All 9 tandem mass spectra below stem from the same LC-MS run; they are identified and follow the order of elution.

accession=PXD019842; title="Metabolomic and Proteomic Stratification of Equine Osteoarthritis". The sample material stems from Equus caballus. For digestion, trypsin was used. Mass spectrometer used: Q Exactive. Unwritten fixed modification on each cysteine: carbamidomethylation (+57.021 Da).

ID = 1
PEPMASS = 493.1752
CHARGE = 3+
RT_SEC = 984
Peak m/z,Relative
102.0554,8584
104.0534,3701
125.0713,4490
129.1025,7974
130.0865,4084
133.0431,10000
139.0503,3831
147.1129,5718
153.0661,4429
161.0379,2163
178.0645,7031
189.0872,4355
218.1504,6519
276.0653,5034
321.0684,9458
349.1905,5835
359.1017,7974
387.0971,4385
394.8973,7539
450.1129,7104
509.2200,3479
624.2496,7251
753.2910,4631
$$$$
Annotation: 147.11 [y1], 218.15 [y2], 349.19 [y3], 509.22 [y4], 624.25 [y5], 753.29 [y6], 321.07 [b2], 450.11 [b3], 129.10 [y1-H2O], 130.09 [y1-NH3], 133.04 [a1], 189.09 [int ST], 276.07 [int DC], 102.06 [immonium E], 104.05 [immonium M]
Top candidate: CCESTSEDCMAK
Estimated probability: 0.99

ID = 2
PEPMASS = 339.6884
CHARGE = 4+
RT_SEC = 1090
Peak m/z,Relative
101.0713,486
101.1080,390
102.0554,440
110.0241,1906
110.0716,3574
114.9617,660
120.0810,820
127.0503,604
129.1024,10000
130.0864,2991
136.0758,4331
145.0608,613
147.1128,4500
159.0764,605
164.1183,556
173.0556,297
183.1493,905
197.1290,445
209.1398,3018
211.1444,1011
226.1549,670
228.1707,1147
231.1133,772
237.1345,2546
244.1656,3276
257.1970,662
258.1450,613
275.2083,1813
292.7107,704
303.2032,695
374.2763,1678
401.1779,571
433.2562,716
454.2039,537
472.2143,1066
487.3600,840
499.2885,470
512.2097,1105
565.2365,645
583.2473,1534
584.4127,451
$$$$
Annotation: 147.11 [y1], 275.21 [y2], 374.28 [y3], 487.36 [y4], 584.41 [y5], 292.71 [y5++], 173.06 [b2], 129.10 [y1-H2O], 130.09 [y1-NH3], 257.20 [y2-H2O], 145.06 [a2], 401.18 [int ERD], 472.21 [int ERDA], 101.07 [immonium Q], 101.11 [immonium K], 102.06 [immonium E]
Top candidate: DGQERDAPIVKK
Estimated probability: 0.99

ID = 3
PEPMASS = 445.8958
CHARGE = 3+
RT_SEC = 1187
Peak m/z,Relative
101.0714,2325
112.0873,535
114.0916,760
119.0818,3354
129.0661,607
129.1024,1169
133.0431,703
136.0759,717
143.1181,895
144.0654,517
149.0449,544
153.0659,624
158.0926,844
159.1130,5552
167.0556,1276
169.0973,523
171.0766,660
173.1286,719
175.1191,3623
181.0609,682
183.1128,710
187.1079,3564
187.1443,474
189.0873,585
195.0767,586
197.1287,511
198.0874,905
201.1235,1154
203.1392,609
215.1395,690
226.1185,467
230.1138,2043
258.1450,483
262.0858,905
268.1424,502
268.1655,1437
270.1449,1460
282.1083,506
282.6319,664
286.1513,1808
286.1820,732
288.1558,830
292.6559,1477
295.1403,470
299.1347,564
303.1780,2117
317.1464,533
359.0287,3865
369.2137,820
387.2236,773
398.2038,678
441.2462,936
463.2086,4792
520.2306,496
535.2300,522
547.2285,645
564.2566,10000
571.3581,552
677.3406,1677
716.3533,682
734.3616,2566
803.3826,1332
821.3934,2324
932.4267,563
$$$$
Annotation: 175.12 [y1], 303.18 [y2], 463.21 [y3], 564.26 [y4], 282.63 [y4++], 677.34 [y5], 734.36 [y6], 821.39 [y7], 187.11 [b2], 387.22 [b4], 158.09 [y1-NH3], 286.15 [y2-NH3], 547.23 [y4-NH3], 716.35 [y6-H2O], 803.38 [y7-H2O], 932.43 [y8-NH3], 169.10 [b2-H2O], 268.17 [b3-H2O], 369.21 [b4-H2O], 159.11 [a2], 173.13 [int VT-CO], 183.11 [int VT-H2O], 187.14 [int LT-CO], 197.13 [int LT-H2O], 201.12 [int VT], 215.14 [int LT], 230.11 [int TQ], 258.15 [int SGL], 262.09 [int TC], 270.14 [int SVT-H2O], 288.16 [int SVT], 299.13 [int TQS-H2O], 317.15 [int TQS], 101.07 [immonium Q], 112.09 [immonium R-NH3], 133.04 [immonium C(cam)]
Top candidate: VSVTQSGLTCQR
Estimated probability: 0.99

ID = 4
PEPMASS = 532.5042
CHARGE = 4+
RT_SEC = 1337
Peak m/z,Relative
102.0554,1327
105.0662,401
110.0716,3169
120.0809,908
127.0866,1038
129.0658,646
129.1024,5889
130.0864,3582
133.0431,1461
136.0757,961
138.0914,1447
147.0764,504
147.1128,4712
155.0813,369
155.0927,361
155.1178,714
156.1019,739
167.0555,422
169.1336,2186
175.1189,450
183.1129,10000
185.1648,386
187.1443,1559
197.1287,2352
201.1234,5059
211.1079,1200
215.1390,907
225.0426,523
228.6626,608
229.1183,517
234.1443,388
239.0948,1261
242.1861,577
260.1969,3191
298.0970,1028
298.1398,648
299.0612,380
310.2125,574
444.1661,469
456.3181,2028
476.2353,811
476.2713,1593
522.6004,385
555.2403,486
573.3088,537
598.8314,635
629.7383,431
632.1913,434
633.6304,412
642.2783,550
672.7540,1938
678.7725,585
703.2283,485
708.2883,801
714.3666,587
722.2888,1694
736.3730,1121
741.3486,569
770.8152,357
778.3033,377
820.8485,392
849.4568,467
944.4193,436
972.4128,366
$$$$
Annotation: 147.11 [y1], 260.20 [y2], 456.32 [y4], 228.66 [y4++], 598.83 [y11++], 714.37 [y13++], 633.63 [y17+++], 229.12 [b2], 129.10 [y1-H2O], 130.09 [y1-NH3], 242.19 [y2-H2O], 211.11 [b2-H2O], 298.14 [b3-H2O], 102.06 [a1], 201.12 [a2], 310.21 [int PVL], 642.28 [int PCRGNG], 110.07 [immonium H], 133.04 [immonium C(cam)]
Top candidate: EVSSCHCAPCRGNGVPVLK
Estimated probability: 0.90

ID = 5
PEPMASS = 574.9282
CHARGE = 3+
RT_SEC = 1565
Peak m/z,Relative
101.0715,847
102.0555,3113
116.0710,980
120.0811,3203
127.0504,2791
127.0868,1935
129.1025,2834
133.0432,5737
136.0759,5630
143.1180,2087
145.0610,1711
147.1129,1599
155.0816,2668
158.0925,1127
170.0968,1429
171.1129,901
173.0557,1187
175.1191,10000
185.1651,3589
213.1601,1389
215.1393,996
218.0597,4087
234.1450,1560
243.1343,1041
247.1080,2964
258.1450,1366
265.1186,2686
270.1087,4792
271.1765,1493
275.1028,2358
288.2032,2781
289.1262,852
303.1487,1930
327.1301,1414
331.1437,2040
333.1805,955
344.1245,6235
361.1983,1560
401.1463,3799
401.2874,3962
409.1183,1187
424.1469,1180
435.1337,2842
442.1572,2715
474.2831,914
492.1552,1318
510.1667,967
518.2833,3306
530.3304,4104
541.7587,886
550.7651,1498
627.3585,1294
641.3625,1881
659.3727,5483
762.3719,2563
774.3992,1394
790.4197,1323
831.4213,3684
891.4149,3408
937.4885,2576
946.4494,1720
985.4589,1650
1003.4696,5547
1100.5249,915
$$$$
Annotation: 175.12 [y1], 288.20 [y2], 401.29 [y3], 530.33 [y4], 659.37 [y5], 774.40 [y6], 831.42 [y7], 946.45 [y8], 1003.47 [y9], 1100.52 [y10], 550.77 [y10++], 510.17 [b4], 158.09 [y1-NH3], 271.18 [y2-NH3], 641.36 [y5-H2O], 985.46 [y9-H2O], 541.76 [y10-H2O++], 275.10 [b2-H2O], 435.13 [b3-H2O], 492.16 [b4-H2O], 102.06 [a1], 265.12 [a2], 127.09 [int PG-CO], 143.12 [int GI-CO], 145.06 [int GD-CO], 155.08 [int PG], 171.11 [int GI], 173.06 [int GD], 215.14 [int EL-CO], 218.06 [int CG], 243.13 [int EL], 270.11 [int PGD], 327.13 [int PGDG], 331.14 [int CGI], 442.16 [int PGDGD], 133.04 [immonium C(cam)], 136.08 [immonium Y]
Top candidate: EYCGIPGDGDEELLR
Estimated probability: 0.99

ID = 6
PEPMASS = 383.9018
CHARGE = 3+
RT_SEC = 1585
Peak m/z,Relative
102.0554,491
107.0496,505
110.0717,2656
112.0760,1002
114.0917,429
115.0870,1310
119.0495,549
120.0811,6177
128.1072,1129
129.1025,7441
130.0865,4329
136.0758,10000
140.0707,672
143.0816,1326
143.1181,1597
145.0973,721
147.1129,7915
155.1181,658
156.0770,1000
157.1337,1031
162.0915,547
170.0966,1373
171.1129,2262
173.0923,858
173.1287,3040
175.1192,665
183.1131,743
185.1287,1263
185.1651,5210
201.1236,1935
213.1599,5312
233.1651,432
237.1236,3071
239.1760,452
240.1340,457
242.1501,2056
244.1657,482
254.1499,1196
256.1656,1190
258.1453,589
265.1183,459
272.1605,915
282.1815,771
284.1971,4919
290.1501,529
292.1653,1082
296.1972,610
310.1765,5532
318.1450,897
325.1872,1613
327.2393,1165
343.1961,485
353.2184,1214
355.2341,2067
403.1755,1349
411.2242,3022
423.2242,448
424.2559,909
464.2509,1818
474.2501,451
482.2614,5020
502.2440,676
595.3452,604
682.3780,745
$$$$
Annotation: 147.11 [y1], 310.18 [y2], 411.22 [y3], 482.26 [y4], 595.35 [y5], 682.38 [y6], 213.16 [b2], 284.20 [b3], 355.23 [b4], 129.10 [y1-H2O], 130.09 [y1-NH3], 292.17 [y2-H2O], 464.25 [y4-H2O], 185.17 [a2], 327.24 [a4], 115.09 [int AA-CO], 143.08 [int AA], 143.12 [int VA-CO], 145.10 [int AT-CO], 157.13 [int AL-CO], 171.11 [int VA], 173.09 [int AT], 173.13 [int LS-CO], 183.11 [int LS-H2O], 185.13 [int AL], 201.12 [int LS], 237.12 [int TY-CO], 242.15 [int VAA], 254.15 [int ALS-H2O], 256.17 [int AAL], 265.12 [int TY], 272.16 [int ALS], 343.20 [int AALS], 136.08 [immonium Y]
Top candidate: IVAALSIATYK
Estimated probability: 0.99

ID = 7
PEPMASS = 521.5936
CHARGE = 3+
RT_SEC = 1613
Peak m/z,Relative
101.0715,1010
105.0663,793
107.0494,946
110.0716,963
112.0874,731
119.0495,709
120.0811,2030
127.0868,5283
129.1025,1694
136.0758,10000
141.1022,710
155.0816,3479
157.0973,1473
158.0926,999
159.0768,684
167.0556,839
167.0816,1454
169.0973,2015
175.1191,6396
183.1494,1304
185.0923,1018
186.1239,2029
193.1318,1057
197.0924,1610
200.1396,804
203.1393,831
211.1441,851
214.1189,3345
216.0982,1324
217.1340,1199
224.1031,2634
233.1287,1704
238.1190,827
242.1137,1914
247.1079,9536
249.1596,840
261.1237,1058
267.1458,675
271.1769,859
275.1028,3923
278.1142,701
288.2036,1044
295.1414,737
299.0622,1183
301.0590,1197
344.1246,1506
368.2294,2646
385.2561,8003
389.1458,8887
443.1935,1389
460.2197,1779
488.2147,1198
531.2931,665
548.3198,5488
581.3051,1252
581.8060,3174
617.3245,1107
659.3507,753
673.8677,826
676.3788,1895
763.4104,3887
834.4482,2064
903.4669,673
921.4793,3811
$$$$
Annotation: 175.12 [y1], 288.20 [y2], 385.26 [y3], 193.13 [y3++], 548.32 [y4], 676.38 [y5], 763.41 [y6], 834.45 [y7], 921.48 [y8], 275.10 [b2], 389.15 [b3], 488.21 [b4], 158.09 [y1-NH3], 271.18 [y2-NH3], 368.23 [y3-NH3], 531.29 [y4-NH3], 659.35 [y5-NH3], 903.47 [y8-H2O], 247.11 [a2], 460.22 [a4], 127.09 [int GP-CO], 129.10 [int VG-CO], 155.08 [int GP], 157.10 [int VG], 159.08 [int SA], 167.08 [int PS-H2O], 183.15 [int PL-CO], 185.09 [int PS], 186.12 [int NV-CO], 211.14 [int PL], 214.12 [int NV], 216.10 [int SQ], 224.10 [int GPS-H2O], 233.13 [int YP-CO], 242.11 [int GPS], 261.12 [int YP], 278.11 [int YN], 101.07 [immonium Q], 112.09 [immonium R-NH3], 136.08 [immonium Y]
Top candidate: (pyro)-QYNVGPSASQYPLR
Estimated probability: 0.99

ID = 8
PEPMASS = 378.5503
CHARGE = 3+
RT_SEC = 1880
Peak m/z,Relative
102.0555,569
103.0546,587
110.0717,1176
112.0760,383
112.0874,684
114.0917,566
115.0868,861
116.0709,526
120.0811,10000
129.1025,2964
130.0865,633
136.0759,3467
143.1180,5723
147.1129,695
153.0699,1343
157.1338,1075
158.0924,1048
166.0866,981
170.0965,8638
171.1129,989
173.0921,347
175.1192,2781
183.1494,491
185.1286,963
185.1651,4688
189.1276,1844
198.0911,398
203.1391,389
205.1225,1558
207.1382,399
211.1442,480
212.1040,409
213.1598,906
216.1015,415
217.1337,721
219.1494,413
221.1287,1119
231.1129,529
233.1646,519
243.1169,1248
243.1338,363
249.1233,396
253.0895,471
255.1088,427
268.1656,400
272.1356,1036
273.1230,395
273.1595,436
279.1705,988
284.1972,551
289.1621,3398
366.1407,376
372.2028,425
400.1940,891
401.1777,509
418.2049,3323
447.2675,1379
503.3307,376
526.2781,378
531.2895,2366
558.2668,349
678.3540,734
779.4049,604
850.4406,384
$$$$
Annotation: 175.12 [y1], 289.16 [y2], 418.20 [y3], 531.29 [y4], 678.35 [y5], 779.40 [y6], 850.44 [y7], 171.11 [b2], 284.20 [b3], 158.09 [y1-NH3], 272.14 [y2-NH3], 400.19 [y3-H2O], 401.18 [y3-NH3], 143.12 [a2], 157.13 [int LA-CO], 173.09 [int AT], 185.13 [int LA], 221.13 [int TF-CO], 231.11 [int TF-H2O], 243.13 [int LE], 249.12 [int TF], 102.06 [immonium E], 112.09 [immonium R-NH3], 120.08 [immonium F]
Top candidate: GILATFLENR
Estimated probability: 0.99

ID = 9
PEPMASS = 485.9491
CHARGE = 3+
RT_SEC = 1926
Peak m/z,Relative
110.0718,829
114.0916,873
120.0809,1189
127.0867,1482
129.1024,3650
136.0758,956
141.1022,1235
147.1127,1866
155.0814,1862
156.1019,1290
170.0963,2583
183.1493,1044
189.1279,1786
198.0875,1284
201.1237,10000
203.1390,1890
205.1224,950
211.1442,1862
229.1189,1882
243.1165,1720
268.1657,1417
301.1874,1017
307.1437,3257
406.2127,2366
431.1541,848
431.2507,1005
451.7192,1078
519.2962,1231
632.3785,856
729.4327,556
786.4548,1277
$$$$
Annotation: 147.11 [y1], 307.14 [y2], 406.21 [y3], 519.30 [y4], 632.38 [y5], 729.43 [y6], 786.45 [y7], 229.12 [b2], 129.10 [y1-H2O], 201.12 [a2], 127.09 [int GP-CO], 155.08 [int GP], 183.15 [int PL-CO], 211.14 [int PL], 268.17 [int IGP]
Top candidate: DIASGLIGPLIVCK
Estimated probability: 0.99